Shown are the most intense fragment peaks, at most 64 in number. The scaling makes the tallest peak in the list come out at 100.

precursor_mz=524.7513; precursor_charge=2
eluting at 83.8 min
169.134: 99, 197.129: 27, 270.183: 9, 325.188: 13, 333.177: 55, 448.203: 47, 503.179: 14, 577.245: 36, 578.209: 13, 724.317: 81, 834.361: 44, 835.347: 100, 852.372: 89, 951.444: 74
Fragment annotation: 333.18 (y3 +GEK), 448.20 (y4 +D), 577.25 (y5 +E), 724.32 (y6 +F), 852.37 (y7 +Q), 951.44 (y8 +V), 197.13 (b2 +PV), 325.19 (b3 +Q), 834.36 (y7-H2O), 835.35 (y7-NH3), 169.13 (a2)
Putative peptide: PVQFEDGEK
Confidence: near certain
PTMs: none; Matched intensity: 95%; Bond coverage: 6 of 8; From protein: cAMP-dependent protein kinase type I-beta regulatory subunit (Prkar1b, P81377); Residues: 273-281

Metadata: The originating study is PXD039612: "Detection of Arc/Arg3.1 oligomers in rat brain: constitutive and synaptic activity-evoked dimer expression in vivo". Sample: Rattus norvegicus. The study asks whether Arc/Arg3.1 forms oligomers in mammalian brain, using in situ crosslinking, Arc immunoprecipitation and SDS-PAGE. Gel bands matching Arc monomer, dimer or oligomer sizes were excised and analysed by LC-MS/MS to confirm Arc in them. Dentate gyrus tissue after LTP induction in rats was compared with contralateral control tissue by immunoblotting. The proteins underwent trypsin digestion. Fragmentation: HCD; instrument: Orbitrap Exploris 480.